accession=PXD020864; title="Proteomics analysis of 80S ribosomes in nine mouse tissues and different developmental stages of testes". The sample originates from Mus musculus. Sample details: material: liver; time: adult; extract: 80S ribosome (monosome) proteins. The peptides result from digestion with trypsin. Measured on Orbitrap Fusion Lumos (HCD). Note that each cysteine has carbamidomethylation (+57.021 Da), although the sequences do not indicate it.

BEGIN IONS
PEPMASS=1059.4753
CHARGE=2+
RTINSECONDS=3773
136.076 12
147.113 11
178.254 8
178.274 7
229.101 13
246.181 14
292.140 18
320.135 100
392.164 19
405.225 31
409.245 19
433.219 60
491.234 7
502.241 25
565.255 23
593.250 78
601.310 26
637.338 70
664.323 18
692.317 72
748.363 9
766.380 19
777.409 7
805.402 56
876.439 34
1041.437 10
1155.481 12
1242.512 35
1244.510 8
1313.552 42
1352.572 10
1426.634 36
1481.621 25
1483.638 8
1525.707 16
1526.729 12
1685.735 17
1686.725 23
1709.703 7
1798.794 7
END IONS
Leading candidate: (-17.03)-QAHLCVLASNCDEPMYVK, probability 99%
Formula: C90H140N24O29S3
Mass error: -0.9 ppm
Share of listed intensity explained: 90%
Bond coverage: 13 of 17
Taxon: Mus musculus
Measured neutral mass: 2116.936 Da
Stretches of unproven order: Q1-H3, C11-D12, P14-M15
Identified fragments:
* 136.076 = imm(Y)
* 147.113 = y1
* 229.101 = internal-PM
* 246.181 = y2
* 292.140 = a3
* 320.135 = b3
* 392.164 = internal-PMY
* 405.225 = a4
* 409.245 = y3
* 433.219 = b4
* 491.234 = internal-PMYV
* 565.255 = a5
* 593.250 = b5
* 637.338 = y5
* 664.323 = a6
* 692.317 = b6
* 748.363 = y6-H2O
* 766.380 = y6
* 777.409 = a7
* 805.402 = b7
* 876.439 = b8
* 1041.437 = y8
* 1155.481 = y9
* 1242.512 = y10
* 1313.552 = y11
* 1352.572 = b12
* 1426.634 = y12
* 1481.621 = b13
* 1525.707 = y13
* 1685.735 = y14
* 1686.725 = y14 M+1
* 1709.703 = b15